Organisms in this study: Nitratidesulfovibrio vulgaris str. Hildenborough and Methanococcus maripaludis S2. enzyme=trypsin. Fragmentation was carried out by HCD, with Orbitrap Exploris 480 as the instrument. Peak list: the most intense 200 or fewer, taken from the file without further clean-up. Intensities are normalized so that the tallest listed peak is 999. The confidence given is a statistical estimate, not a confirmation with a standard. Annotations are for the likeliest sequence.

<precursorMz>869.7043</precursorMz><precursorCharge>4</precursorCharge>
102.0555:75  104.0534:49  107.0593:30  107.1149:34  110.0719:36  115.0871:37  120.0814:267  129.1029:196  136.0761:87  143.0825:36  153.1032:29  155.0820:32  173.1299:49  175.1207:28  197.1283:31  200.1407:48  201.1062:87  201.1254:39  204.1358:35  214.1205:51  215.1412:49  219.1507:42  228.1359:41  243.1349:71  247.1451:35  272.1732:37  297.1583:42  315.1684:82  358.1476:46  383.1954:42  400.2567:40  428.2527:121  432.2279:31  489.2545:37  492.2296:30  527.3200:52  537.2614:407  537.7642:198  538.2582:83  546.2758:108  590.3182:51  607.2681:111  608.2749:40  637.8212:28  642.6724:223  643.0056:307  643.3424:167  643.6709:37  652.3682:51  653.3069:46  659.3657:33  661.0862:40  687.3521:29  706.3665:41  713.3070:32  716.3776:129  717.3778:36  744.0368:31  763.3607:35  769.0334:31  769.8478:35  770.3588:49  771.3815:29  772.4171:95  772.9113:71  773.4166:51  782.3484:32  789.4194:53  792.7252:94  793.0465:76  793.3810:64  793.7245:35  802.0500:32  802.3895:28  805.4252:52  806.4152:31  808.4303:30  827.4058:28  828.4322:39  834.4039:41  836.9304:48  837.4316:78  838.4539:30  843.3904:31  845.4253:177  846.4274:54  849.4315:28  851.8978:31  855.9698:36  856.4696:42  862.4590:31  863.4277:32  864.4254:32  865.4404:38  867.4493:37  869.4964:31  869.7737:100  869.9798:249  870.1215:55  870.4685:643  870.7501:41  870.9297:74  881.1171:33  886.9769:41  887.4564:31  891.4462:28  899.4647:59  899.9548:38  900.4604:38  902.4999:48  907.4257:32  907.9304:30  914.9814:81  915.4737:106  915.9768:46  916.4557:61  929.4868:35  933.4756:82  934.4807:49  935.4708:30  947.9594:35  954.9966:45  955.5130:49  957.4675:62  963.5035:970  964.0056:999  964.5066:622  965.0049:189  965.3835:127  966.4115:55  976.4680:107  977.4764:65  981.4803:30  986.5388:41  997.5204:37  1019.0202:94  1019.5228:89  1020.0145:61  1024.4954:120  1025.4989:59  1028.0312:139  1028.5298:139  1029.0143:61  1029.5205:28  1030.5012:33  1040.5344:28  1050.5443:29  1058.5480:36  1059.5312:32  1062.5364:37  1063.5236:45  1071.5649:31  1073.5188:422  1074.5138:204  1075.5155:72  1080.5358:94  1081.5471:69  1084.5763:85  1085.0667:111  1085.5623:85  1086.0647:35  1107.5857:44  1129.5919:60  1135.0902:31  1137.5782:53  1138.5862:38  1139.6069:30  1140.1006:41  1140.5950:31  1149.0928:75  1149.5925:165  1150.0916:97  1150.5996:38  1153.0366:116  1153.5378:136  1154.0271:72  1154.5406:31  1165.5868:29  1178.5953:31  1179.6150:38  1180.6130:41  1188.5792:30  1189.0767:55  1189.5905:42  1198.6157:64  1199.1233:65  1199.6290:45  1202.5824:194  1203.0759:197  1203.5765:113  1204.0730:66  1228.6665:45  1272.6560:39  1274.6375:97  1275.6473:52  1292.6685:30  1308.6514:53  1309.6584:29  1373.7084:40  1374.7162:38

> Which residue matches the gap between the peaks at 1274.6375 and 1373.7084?
The gap is 99.0709, which matches valine (V), residue mass 99.0684.

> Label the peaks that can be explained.
808.4303: y6, 1024.4954: y8 +SE, 1137.5782: y9 +I, 1274.6375: y10 +H, 637.8212: y10^2, 1373.7084: y11 +V, 687.3521: y11^2, 772.4171: y13^2 +GL, 836.9304: y14^2 +E, 914.9814: y16^2 +GV, 963.5035: y17^2 +P, 642.6724: y17^3, 1028.0312: y18^2 +E, 1084.5763: y19^2 +L, 1149.0928: y20^2 +E, 1198.6157: y21^2 +V, 201.1254: b2 +VT, 315.1684: b3 +N, 428.2527: b4 +L, 527.3200: b5 +V, 805.4252: b7 +DY, 933.4756: b9 +GA, 1080.5358: b10 +F, 1179.6150: b11 +V, 1308.6514: b12 +E, 129.1029: y1-H2O, 659.3657: y5-H2O, 828.4322: y14-NH3^2, 954.9966: y17-NH3^2, 1019.0202: y18-H2O^2, 297.1583: b3-H2O, 915.4737: b9-H2O, 916.4557: b9-NH3, 1062.5364: b10-H2O, 1063.5236: b10-NH3, 173.1299: a2, 400.2567: a4, 865.4404: p-NH3^4, 155.0820: int(PG), 200.1407: int(NL-CO), 215.1412: int(EL-CO), 219.1507: int(FV-CO), 228.1359: int(NL), 243.1349: int(EL), 247.1451: int(FV), 383.1954: int(EPGV), 102.0555: imm. E, 104.0534: imm. M, 110.0719: imm. H, 120.0814: imm. F, 136.0761: imm. Y, 643.0056: y17^3 M+1, 643.3424: y17^3 M+2, 643.6709: y17^3 M+3, 837.4316: y14^2 M+1, 934.4807: b9 M+1, 964.0056: y17^2 M+1, 964.5066: y17^2 M+2, 965.0049: y17^2 M+3, 1019.5228: y18-H2O^2 M+1, 1025.4989: y8 M+1, 1028.5298: y18^2 M+1, 1081.5471: b10 M+1, 1138.5862: y9 M+1, 1149.5925: y20^2 M+1, 1150.0916: y20^2 M+2, 1150.5996: y20^2 M+3, 1180.6130: b11 M+1, 1199.1233: y21^2 M+1, 1199.6290: y21^2 M+2, 1275.6473: y10 M+1, 1309.6584: b12 M+1, 1374.7162: y11 M+1

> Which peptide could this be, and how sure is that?
VTNLVDYGAFVELEPGVEGLVHISEMSWTRK
Match confidence: very strong, 99%

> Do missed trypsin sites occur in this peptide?
The missed-cleavage count is 1, with no cut after R30.

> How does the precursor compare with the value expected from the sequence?
The error is +11.1 ppm, given a calculated m/z of 869.6946.

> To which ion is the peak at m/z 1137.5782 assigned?
That peak, m/z 1137.5782, is y9: the last 9 residues (ISEMSWTRK), charge 1+.